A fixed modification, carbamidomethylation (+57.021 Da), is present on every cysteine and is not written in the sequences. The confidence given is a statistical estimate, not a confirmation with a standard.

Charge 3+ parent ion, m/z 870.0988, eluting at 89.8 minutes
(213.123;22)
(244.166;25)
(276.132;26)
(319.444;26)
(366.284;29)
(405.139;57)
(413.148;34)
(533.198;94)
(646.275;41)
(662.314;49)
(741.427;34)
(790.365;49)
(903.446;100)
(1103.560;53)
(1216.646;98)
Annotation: 662.314 (y6), 790.365 (y7 +Q), 903.446 (y8 +L), 1103.560 (y10 +SL), 1216.646 (y11 +L), 405.139 (b3 +[Formyl]-NDF), 533.198 (b4 +Q), 646.275 (b5 +L), 276.132 (FQ internal)
ID: [Formyl]-NDFQLIGIQDGYLSLLQDSGEVR
Chance of being right: 40%
Observed mass: 2607.275 Da

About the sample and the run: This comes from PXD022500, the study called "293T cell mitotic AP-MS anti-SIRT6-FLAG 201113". The sample was sourced from Homo sapiens. For digestion, trypsin was used. MS/MS on Q Exactive HF, fragmentation by HCD.